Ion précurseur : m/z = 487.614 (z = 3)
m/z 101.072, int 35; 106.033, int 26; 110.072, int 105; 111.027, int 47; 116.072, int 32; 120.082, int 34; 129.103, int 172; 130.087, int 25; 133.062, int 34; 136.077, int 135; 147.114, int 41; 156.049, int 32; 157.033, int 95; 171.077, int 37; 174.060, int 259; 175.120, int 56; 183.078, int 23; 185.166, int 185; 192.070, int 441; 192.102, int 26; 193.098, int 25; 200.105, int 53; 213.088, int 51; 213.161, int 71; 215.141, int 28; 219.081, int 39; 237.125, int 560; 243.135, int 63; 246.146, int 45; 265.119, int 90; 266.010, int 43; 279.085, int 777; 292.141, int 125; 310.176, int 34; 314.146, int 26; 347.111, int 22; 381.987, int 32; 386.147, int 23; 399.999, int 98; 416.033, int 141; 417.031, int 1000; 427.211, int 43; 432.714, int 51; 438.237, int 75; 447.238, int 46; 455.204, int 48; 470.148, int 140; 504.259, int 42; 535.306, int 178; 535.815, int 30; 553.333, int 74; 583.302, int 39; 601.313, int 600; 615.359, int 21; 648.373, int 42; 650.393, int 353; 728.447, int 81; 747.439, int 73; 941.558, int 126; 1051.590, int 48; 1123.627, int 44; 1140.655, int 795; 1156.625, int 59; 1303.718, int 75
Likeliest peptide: VIKPDPPIPGHYK (near certain)
Molecular formula: C70H109N17O17; Calculated monoisotopic mass: 1459.8187 Da; Intensity explained: 27%; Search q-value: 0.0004; Protein match: Dihydroneopterin aldolase (folB, P28823); Position in protein: 97-109; Species: Bacillus subtilis; Measured neutral mass: 1459.820 Da
Assignments: 110.072 [imm(H)], 129.103 [y1-H2O+], 130.087 [y1-NH3+], 136.077 [imm(Y)], 147.114 [y1+], 185.166 [a2+], 213.161 [b2+], 292.141 [internal PGH], 310.176 [y2+], 438.237 [internal KPDP], 447.238 [y3+], 455.204 [internal PGHY], 504.259 [y4+], 553.333 [b5+], 601.313 [y5+], 650.393 [b6+], 747.439 [b7+]

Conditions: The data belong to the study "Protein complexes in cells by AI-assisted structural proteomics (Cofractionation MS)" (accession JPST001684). Taxonomy: Bacillus subtilis subsp. subtilis str. 168. Experimental condition: strain: 168. Peptides were generated by digestion with trypsin. Data acquired on Q Exactive.